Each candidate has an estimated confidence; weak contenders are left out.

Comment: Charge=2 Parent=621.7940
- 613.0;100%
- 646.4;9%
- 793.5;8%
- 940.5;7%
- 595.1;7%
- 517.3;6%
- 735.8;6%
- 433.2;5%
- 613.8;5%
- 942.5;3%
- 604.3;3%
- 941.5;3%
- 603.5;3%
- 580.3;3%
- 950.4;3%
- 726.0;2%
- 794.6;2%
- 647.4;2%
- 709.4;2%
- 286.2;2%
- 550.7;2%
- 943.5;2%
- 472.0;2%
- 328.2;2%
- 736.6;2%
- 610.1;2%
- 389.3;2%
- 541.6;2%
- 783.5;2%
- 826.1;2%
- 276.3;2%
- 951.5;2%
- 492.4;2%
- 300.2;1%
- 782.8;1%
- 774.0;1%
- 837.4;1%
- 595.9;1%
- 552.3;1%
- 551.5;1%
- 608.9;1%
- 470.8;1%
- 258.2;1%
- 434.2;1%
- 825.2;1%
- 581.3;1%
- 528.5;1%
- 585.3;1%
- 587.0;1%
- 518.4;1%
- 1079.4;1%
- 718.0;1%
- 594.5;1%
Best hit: QC[+71.0371]FFEQIEK
Probability: 75%
Close rivals: none found
Observed mass: 1241.573 Da
Fragment matches: 613.0 p-H2O^2+ | 646.4 y5 | 793.5 y6 | 940.5 y7 | 517.3 y4 | 433.2 b3-NH3 | 941.5 y7 M+1 | 580.3 b4-NH3 | 950.4 b7-NH3 | 794.6 y6 M+1 | 647.4 y5 M+1 | 709.4 b5-NH3 | 286.2 b2-NH3 | 951.5 b7-NH3 M+1 | 434.2 b3-NH3 M+1 | 581.3 b4-NH3 M+1 | 518.4 y4 M+1

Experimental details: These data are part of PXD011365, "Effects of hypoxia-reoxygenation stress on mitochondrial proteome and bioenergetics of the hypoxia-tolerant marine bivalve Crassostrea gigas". The sample material stems from Magallana gigas. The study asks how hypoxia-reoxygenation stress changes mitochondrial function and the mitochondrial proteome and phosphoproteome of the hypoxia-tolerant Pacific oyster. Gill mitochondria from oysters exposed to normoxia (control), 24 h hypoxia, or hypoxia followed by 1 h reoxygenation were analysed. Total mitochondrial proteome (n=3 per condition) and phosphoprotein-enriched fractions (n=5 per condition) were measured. Sample details: material: gill mitochondria; extract: phosphoprotein-enriched mitochondrial proteins. The proteins were cleaved with trypsin. The technique used to fragment the peptides was CID. MS2 resolution: low (0.5 m/z tolerance).